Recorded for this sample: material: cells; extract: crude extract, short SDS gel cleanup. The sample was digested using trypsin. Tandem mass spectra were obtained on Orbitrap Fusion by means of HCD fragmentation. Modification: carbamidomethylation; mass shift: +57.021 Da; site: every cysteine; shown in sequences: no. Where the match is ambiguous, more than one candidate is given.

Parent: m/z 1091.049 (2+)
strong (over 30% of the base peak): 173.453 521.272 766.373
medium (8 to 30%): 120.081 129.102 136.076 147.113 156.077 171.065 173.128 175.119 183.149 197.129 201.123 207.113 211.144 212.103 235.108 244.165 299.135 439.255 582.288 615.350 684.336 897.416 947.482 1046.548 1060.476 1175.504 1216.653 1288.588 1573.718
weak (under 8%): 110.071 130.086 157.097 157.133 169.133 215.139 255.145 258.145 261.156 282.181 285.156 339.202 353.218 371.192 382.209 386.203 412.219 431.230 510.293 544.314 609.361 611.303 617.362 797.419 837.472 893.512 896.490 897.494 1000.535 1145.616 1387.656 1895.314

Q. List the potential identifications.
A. GVQPLLDAVIDYMPSPTEVH, probability 0.99

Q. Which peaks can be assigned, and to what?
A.
imm(H) 110.071
a2 129.102
imm(Y) 136.076
y1 156.077
b2 157.097
y2 255.145
b3 285.156
internal QPL 339.202
b4 382.209
internal PLLD 439.255
internal PLLDA 510.293
y5 582.288
internal PLLDAV 609.361
internal PSPTEV 611.303
y7 766.373
b9 893.512
y8 897.416
y9 1060.476
y10 1175.504
y11 1288.588
y12 1387.656
y14 1573.718

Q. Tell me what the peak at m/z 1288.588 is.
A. The ion y11 gives the peak at m/z 1288.588; it corresponds to the last 11 residues (IDYMPSPTEVH), charge 1+.

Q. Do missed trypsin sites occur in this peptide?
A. No, none.